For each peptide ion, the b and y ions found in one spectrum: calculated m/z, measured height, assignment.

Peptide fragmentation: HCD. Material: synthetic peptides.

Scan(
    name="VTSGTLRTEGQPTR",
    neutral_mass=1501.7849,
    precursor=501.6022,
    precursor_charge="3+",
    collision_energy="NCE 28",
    msms=[(175.119,1,"y1"),(187.113,1,"y3++"),(201.123,9,"b2"),(345.177,1,"b4"),(373.219,2,"y3"),(472.749,1,"y8++"),(473.254,1,"b9++"),(501.764,1,"b10++"),(529.291,2,"y9++"),(558.299,1,"y5"),(559.309,1,"b6"),(579.815,2,"y10++"),(608.326,11,"y11++"),(651.842,100,"y12++"),(664.844,1,"b13++"),(687.342,1,"y6"),(702.365,44,"y13++"),(788.390,1,"y7")]
)

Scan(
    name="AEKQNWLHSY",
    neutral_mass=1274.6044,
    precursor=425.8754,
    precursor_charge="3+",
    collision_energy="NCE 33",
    msms=[(182.081,45,"y1"),(201.087,27,"b2"),(269.113,52,"y2"),(329.182,6,"b3"),(353.171,2,"y5++"),(406.172,100,"y3"),(457.241,27,"b4"),(519.256,53,"y4"),(538.270,20,"y8++"),(571.283,17,"b5"),(602.791,7,"y9++"),(705.336,22,"y5"),(757.363,2,"b6"),(819.378,16,"y6"),(947.437,12,"y7")]
)

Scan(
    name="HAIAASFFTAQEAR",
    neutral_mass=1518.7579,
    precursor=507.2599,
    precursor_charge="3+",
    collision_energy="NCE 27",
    msms=[(175.119,8,"y1"),(209.103,14,"b2"),(246.156,18,"y2"),(252.132,4,"y4++"),(276.150,2,"b6++"),(287.651,4,"y5++"),(322.187,7,"b3"),(338.175,8,"y6++"),(349.685,2,"b7++"),(375.199,18,"y3"),(393.224,7,"b4"),(411.709,8,"y7++"),(423.219,5,"b8++"),(464.262,16,"b5"),(473.743,13,"b9++"),(485.243,3,"y8++"),(503.257,59,"y4"),(551.294,44,"b6"),(564.278,2,"y10++"),(574.294,74,"y5"),(637.812,1,"b12++"),(675.342,100,"y6"),(698.362,62,"b7"),(822.410,31,"y7"),(845.430,18,"b8"),(946.478,2,"b9"),(969.479,3,"y8"),(1017.515,1,"b10")]
)

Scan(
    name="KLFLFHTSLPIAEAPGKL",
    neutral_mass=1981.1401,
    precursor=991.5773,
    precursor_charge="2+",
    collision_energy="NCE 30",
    msms=[(242.186,2,"b2"),(260.197,14,"y2"),(317.218,8,"y3"),(389.255,5,"b3"),(414.271,100,"y4"),(485.308,28,"y5"),(502.339,9,"b4"),(544.319,2,"b9++"),(592.845,6,"b10++"),(614.351,5,"y6"),(649.407,15,"b5"),(667.377,2,"y13++"),(684.906,6,"b12++"),(685.388,10,"y7"),(740.912,2,"y14++"),(749.427,6,"b13++"),(784.945,5,"b14++"),(786.466,15,"b6"),(797.454,2,"y15++"),(798.472,1,"y8"),(833.472,1,"b15++"),(861.983,2,"b16++"),(870.988,7,"y16++"),(887.514,7,"b7"),(895.525,19,"y9"),(926.030,5,"b17++"),(927.530,3,"y17++"),(974.546,6,"b8"),(1008.609,3,"y10"),(1087.630,26,"b9"),(1095.641,7,"y11"),(1184.683,1,"b10"),(1196.688,9,"y12"),(1297.767,6,"b11"),(1333.747,11,"y13"),(1368.804,4,"b12"),(1480.816,3,"y14"),(1497.846,5,"b13"),(1568.884,7,"b14")]
)

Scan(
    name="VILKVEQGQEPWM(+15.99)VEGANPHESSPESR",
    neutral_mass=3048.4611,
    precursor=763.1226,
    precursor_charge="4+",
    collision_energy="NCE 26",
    msms=[(175.119,1,"y1"),(213.160,19,"b2"),(262.151,10,"y2"),(326.244,4,"b3"),(391.194,1,"y3"),(396.180,1,"y7++"),(405.758,1,"b7++"),(434.269,1,"b8++"),(454.339,3,"b4"),(464.710,3,"y8++"),(488.246,5,"y4"),(498.298,4,"b9++"),(513.236,10,"y9++"),(548.242,3,"y15+++"),(553.407,5,"b5"),(562.819,8,"b10++"),(570.257,3,"y10++"),(575.278,3,"y5"),(605.776,2,"y11++"),(610.269,6,"y16+++"),(611.346,2,"b11++"),(634.287,17,"y12++"),(642.620,100,"y17+++"),(662.310,8,"y6"),(682.450,6,"b6"),(685.634,4,"y18+++"),(698.808,25,"y13++"),(704.385,2,"b12++"),(748.342,29,"y14++"),(777.903,2,"b13++"),(790.013,1,"y21+++"),(791.353,6,"y7"),(810.508,7,"b7"),(821.860,23,"y15++"),(827.437,1,"b14++"),(867.530,3,"b8"),(908.749,1,"y24+++"),(914.900,8,"y16++"),(928.412,2,"y8"),(946.443,4,"y25+++"),(963.426,28,"y17++"),(995.588,6,"b9"),(1025.465,8,"y9"),(1027.947,2,"y18++"),(1120.487,1,"y20++"),(1124.631,19,"b10"),(1139.508,2,"y10"),(1210.545,1,"y11"),(1267.566,2,"y12"),(1396.609,2,"y13"),(1407.763,1,"b12"),(1495.677,1,"y14")]
)

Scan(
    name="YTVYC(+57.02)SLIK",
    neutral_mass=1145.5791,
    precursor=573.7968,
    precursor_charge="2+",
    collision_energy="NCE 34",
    msms=[(147.113,15,"y1"),(260.197,15,"y2"),(265.118,36,"b2"),(364.187,3,"b3"),(373.281,7,"y3"),(392.207,3,"y6++"),(441.741,1,"y7++"),(460.313,19,"y4"),(620.344,41,"y5"),(783.407,100,"y6"),(882.475,85,"y7"),(983.523,39,"y8")]
)

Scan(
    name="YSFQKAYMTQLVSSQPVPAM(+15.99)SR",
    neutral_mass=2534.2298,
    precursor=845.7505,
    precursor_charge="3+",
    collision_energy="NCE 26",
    msms=[(175.119,2,"y1"),(251.103,2,"b2"),(289.142,8,"y5++"),(387.202,7,"y7++"),(526.230,3,"b4"),(577.276,32,"y5"),(624.790,18,"b10++"),(654.325,4,"b5"),(676.345,4,"y6"),(681.332,23,"b11++"),(725.362,8,"b6"),(730.866,7,"b12++"),(773.397,100,"y7"),(774.382,30,"b13++"),(817.898,2,"b14++"),(824.413,2,"y15++"),(888.425,5,"b7"),(901.456,8,"y8"),(979.988,2,"b17++"),(988.488,9,"y9"),(1019.466,6,"b8"),(1075.520,21,"y10"),(1120.513,4,"b9"),(1174.589,6,"y11"),(1248.572,11,"b10"),(1361.656,7,"b11"),(1460.724,5,"b12"),(1762.847,2,"b15")]
)

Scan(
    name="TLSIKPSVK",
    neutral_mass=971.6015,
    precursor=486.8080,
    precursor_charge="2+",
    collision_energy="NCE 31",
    msms=[(147.113,36,"y1"),(215.139,40,"b2"),(246.181,3,"y2"),(302.171,5,"b3"),(379.742,40,"y7++"),(430.266,30,"y4"),(436.284,17,"y8++"),(558.361,16,"y5"),(671.445,11,"y6"),(758.477,100,"y7")]
)